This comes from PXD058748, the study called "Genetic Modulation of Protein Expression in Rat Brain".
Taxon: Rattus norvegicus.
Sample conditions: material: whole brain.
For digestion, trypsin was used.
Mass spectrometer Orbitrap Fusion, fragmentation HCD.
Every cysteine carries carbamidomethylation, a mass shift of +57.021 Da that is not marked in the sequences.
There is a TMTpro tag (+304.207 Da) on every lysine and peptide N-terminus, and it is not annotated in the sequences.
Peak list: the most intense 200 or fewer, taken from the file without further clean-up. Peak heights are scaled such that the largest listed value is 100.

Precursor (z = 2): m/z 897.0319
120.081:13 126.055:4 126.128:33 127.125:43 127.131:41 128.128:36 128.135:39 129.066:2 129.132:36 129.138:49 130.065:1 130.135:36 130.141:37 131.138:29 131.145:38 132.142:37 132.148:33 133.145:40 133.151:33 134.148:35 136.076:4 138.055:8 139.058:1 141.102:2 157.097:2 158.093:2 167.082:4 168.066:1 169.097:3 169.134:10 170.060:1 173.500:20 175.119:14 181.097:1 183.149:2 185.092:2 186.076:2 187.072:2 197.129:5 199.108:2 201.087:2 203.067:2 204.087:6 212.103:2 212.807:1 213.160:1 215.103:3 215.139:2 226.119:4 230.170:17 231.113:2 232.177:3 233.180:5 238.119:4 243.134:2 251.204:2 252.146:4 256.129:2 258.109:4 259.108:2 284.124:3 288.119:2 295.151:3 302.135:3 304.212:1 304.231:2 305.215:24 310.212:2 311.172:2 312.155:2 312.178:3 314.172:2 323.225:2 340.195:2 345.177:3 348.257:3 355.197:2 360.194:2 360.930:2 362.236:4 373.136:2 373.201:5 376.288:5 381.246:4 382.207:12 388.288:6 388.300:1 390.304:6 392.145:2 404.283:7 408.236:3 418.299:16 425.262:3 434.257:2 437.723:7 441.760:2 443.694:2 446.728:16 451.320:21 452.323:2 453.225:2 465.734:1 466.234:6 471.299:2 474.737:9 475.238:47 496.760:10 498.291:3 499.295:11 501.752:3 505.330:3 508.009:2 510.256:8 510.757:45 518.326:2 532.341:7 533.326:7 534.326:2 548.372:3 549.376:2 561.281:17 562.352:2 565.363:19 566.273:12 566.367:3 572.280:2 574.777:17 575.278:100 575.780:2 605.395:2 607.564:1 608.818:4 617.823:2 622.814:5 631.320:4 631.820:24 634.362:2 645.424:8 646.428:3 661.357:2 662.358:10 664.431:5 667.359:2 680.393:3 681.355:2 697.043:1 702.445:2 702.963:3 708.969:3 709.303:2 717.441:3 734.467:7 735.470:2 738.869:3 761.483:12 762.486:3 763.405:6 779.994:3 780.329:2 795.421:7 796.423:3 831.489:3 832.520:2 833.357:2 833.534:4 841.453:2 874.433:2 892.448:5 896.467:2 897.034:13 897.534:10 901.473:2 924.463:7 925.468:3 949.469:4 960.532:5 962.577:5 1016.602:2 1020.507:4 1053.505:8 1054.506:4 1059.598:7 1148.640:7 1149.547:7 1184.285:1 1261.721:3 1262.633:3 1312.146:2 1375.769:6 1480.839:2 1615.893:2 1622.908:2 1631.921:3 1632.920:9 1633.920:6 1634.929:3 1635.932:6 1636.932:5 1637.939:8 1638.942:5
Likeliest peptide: LNLGEEVPVIIHR (90%)
Mods: only the fixed ones
Monoisotopic mass: 1792.0532 Da
Error: -2.2 ppm
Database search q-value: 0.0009
Species: Rattus norvegicus
Order not fixed by the main ion series: P8-I10
What each peak is: tag reporter 129.138, tag reporter 127.125, tag reporter 127.131, tag reporter 133.145, tag reporter 128.135, tag reporter 131.145, tag reporter 130.141, tag reporter 132.142, tag reporter 130.135, tag reporter 128.128, tag reporter 129.132, tag reporter 134.148, tag reporter 126.128, tag reporter 133.151, tag reporter 132.148, tag reporter 131.138, cleaved tag 305.215, b1 418.299, y1 175.119, prec 2+ 897.034, prec 2+ iso1 897.534, b3 645.424, y10 1148.640, b2 532.341, b7 1059.598, y6 734.467, a1 390.304, y12 1375.769, b6 960.532, y8 962.577, y7 833.534, y2 312.178, y11 1261.721, y3-NH3 408.236, y2-NH3 295.151, y3 425.262, y6-NH3 717.441, b3 iso1 646.428, b5 831.489, b4 702.445, y1-NH3 158.093, y6 iso1 735.470